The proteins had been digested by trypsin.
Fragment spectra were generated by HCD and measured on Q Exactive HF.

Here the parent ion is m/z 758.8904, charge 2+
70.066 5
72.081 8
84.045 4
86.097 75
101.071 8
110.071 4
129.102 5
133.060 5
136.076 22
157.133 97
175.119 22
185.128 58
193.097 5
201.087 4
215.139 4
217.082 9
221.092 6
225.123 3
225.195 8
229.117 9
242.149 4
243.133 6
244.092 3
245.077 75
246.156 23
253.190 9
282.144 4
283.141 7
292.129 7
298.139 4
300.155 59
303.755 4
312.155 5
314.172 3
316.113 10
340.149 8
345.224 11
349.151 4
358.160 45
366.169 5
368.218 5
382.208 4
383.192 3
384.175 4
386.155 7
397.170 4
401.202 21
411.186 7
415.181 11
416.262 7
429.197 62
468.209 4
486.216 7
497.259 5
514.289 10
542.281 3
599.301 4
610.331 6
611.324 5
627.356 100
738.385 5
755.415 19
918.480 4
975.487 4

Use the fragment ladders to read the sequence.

With a charge of 2+, the precursor at m/z 758.8904 amounts to 1515.766 Da as a neutral molecule.

y ladder, starting at 19.018 for water plus a proton, read from the C-terminus:
y1 175.119: +156.101 = R
y2 246.156: +71.037 = A
y3 345.224: +99.068 = V
y4 416.262: +71.038 = A
y6 627.356: +211.094 = a gap, perhaps N + P
y7 755.415: +128.059 = Q
y8 918.480: +163.065 = Y
Final y -> MH+: 598.29 = a gap that this step does not resolve

The b ladder begins at 1.007 (a proton) and is read from the N-terminus:
b2 185.128: +184.121 = a gap, perhaps A + L/I
b3 300.155: +115.027 = D
b4 429.197: +129.042 = E
b5 542.281: +113.084 = L/I
b6 599.301: +57.020 = G

Reading, N- to C-terminus: <gap 184.121>DELGYQ<gap 211.094>AVAR (unresolved stretches are given as masses). L stands for leucine or isoleucine, which have the same mass.

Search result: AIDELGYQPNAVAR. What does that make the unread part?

The gap of 184.121 is AI, calculated 184.121.
The gap of 211.094 is PN, calculated 211.096.
Its calculated mass is 1515.768 Da, and the precursor gives 1515.766.

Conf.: 0.99
Identified fragments:
mz,ion
627.356,y6
157.133,a2
245.077,internal DE
86.097,imm L/I
429.197,b4
300.155,b3
185.128,b2
358.160,internal IDE
246.156,y2
136.076,imm Y
175.119,y1
401.202,a4
755.415,y7
345.224,y3
415.181,internal DELG
514.289,a5
229.117,internal ID
217.082,internal DE-CO
101.071,imm Q
72.081,imm V
340.149,internal IDE-H2O
292.129,internal YQ
411.186,b4-H2O
416.262,y4
283.141,internal PNA
243.133,internal EL
610.331,y6-NH3
221.092,internal GY
70.066,imm P
193.097,internal GY-CO
738.385,y7-NH3
382.208,internal PNAV
349.151,internal GYQ
599.301,b6
215.139,internal EL-CO
84.045,imm E-H2O
242.149,internal AVA
282.144,b3-H2O
918.480,y8
542.281,b5
225.123,internal EL-H2O